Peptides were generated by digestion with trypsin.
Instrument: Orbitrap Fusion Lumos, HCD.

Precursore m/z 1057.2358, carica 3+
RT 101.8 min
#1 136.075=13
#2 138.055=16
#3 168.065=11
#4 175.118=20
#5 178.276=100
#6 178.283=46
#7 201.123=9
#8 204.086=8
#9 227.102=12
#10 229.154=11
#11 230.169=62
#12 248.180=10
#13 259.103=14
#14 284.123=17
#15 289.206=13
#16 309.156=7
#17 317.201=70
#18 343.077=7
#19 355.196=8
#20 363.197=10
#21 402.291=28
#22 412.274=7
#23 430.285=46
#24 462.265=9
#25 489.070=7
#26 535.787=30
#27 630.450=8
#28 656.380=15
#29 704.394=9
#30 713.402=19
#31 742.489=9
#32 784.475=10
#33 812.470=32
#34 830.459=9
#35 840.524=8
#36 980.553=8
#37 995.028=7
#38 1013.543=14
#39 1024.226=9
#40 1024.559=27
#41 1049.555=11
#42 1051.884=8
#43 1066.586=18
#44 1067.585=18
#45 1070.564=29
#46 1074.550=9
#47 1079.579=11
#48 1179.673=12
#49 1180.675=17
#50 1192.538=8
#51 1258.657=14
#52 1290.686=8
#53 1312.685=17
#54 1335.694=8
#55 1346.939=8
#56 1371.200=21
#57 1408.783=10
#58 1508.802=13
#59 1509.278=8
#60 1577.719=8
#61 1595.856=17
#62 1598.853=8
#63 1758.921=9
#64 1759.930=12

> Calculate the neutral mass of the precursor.
That works out to 3168.686 Da: (m/z − 1.00728) × 3.

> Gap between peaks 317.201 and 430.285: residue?
gap=113.084; residue=leucine or isoleucine (L/I); residue mass=113.084

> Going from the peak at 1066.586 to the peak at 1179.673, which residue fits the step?
Subtraction gives 113.087, which matches the residue mass of leucine or isoleucine (L/I) (113.084).

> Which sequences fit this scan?
[TMT6plex]-SLPEGVSNGIEVYSTK[Succinyl]ISC[Carbamidomethyl]K[TMT6plex]VTSR
Certainty: strong
Other possibilities: none

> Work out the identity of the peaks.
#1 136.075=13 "Imm-Y"
#2 138.055=16 "?"
#3 168.065=11 "?"
#4 175.118=20 "y1"
#5 178.276=100 "?"
#6 178.283=46 "?"
#7 201.123=9 "internal-IS"
#8 204.086=8 "?"
#9 227.102=12 "internal-PE"
#10 229.154=11 "?"
#11 230.169=62 "cleaved tag"
#12 248.180=10 "?"
#13 259.103=14 "internal-SNG"
#14 284.123=17 "internal-PEG"
#15 289.206=13 "a1"
#16 309.156=7 "?"
#17 317.201=70 "b1"
#18 343.077=7 "?"
#19 355.196=8 "?"
#20 363.197=10 "y3"
#21 402.291=28 "a2"
#22 412.274=7 "b2-H2O"
#23 430.285=46 "b2"
#24 462.265=9 "y4"
#25 489.070=7 "?"
#26 535.787=30 "?"
#27 630.450=8 "?"
#28 656.380=15 "b4"
#29 704.394=9 "y9(2+)"
#30 713.402=19 "b5"
#31 742.489=9 "?"
#32 784.475=10 "a6"
#33 812.470=32 "b6"
#34 830.459=9 "?"
#35 840.524=8 "?"
#36 980.553=8 "?"
#37 995.028=7 "?"
#38 1013.543=14 "b8"
#39 1024.226=9 "?"
#40 1024.559=27 "?"
#41 1049.555=11 "y7-NH3"
#42 1051.884=8 "?"
#43 1066.586=18 "y7"
#44 1067.585=18 "y7 M+1"
#45 1070.564=29 "b9"
#46 1074.550=9 "?"
#47 1079.579=11 "?"
#48 1179.673=12 "y8"
#49 1180.675=17 "y8 M+1"
#50 1192.538=8 "?"
#51 1258.657=14 "?"
#52 1290.686=8 "?"
#53 1312.685=17 "b11"
#54 1335.694=8 "?"
#55 1346.939=8 "?"
#56 1371.200=21 "?"
#57 1408.783=10 "?"
#58 1508.802=13 "?"
#59 1509.278=8 "?"
#60 1577.719=8 "?"
#61 1595.856=17 "y11"
#62 1598.853=8 "?"
#63 1758.921=9 "y12"
#64 1759.930=12 "y12 M+1"

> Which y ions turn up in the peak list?
y1, y3, y4, y7, y8, y9, y11 and y12.